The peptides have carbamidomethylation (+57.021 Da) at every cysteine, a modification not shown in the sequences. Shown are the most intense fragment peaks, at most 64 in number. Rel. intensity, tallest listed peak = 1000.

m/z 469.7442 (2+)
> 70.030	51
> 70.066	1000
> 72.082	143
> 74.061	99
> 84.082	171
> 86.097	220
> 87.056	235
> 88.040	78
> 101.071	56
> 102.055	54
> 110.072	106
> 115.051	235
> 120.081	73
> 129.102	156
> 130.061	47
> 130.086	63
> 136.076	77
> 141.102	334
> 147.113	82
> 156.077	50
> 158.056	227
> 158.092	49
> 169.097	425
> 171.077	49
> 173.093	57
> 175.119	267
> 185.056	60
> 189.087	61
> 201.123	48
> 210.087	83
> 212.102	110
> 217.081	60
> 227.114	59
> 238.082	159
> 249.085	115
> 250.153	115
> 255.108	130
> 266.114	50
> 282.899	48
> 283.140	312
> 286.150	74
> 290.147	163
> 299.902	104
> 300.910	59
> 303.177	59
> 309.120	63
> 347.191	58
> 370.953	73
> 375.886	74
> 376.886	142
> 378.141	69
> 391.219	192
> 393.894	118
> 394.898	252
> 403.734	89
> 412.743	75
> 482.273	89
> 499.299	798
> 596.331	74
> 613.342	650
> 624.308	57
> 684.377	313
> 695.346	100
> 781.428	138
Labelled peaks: 175.119 (y1 +R), 303.177 (y2 +Q), 499.299 (y4 +PV), 250.153 (y4++), 613.342 (y5 +N), 684.377 (y6 +A), 781.428 (y7 +P), 391.219 (y7++), 158.056 (b1 +(carb)-N), 255.108 (b2 +P), 158.092 (y1-NH3), 286.150 (y2-NH3), 482.273 (y4-NH3), 238.082 (b2-NH3), 309.120 (b3-NH3), 130.061 (a1), 227.114 (a2), 141.102 (PA-CO internal), 169.097 (PA internal), 212.102 (NP internal), 283.140 (PAN internal), 70.066 (imm(P)), 72.082 (imm(V)), 87.056 (imm(N)), 101.071 (imm(Q))
Likeliest peptide: (carb)-NPANPVQR (99%)
Formula: C38H63N15O13 | Theoretical neutral mass: 937.4730 Da | Bond coverage: 6 of 7 | Precursor neutral mass: 937.474 Da

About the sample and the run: Species of origin: Homo sapiens. Protein digestion was performed with trypsin. The peptide ions were fragmented by HCD.